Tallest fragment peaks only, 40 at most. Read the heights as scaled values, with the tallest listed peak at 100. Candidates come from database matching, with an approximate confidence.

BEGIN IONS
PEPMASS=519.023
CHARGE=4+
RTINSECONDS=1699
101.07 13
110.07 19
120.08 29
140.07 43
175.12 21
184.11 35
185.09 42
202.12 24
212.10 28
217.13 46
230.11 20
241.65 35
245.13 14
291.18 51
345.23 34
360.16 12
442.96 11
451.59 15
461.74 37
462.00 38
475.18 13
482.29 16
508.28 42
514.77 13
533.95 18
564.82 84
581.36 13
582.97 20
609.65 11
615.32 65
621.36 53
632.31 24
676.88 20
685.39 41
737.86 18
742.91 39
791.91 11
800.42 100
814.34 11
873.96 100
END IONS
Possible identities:
* QTPFDDQLLYRDVHAVR (99%)
PTMs: none | Molecular formula: C92H141N27O28 | Monoisotopic mass: 2072.0439 Da | Intensity explained: 86% | Backbone bonds with an ion: 12 of 16 | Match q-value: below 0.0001 | Source protein: Uncharacterized protein (DVU_2652, Q728F1) | Taxon: Nitratidesulfovibrio vulgaris
Peak identities:
175.12  y1
345.23  y3
482.29  y4
241.65  y4^2+
581.36  y5
291.18  y5^2+
508.28  y8^2+
564.82  y9^2+
621.36  y10^2+
685.39  y11^2+
742.91  y12^2+
800.42  y13^2+
533.95  y13^3+
873.96  y14^2+
582.97  y14^3+
615.32  y15^3+
461.74  y15^4+
230.11  b2
676.88  y11-17^2+
791.91  y13-17^2+
212.10  b2-18
814.34  b7-18
737.86  b12-18^2+
101.07  a1
202.12  a2
514.77  precursor-17^4+
217.13  internal PF-28
245.13  internal PF
360.16  internal PFD
475.18  internal PFDD
110.07  Imm-H
120.08  Imm-F
462.00  y15^4+ iso1

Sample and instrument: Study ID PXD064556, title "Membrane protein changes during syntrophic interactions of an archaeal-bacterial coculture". The study's record names Nitratidesulfovibrio vulgaris str. Hildenborough and Methanococcus maripaludis S2. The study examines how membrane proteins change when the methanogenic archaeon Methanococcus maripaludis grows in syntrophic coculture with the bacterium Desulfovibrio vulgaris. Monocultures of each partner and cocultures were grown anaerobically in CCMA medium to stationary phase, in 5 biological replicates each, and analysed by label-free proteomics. Experimental condition: material: whole cells; medium: CCMA medium, anaerobic, 37 °C; time: stationary phase. Cleaved with trypsin. Instrument = Orbitrap Exploris 480; fragmentation = HCD.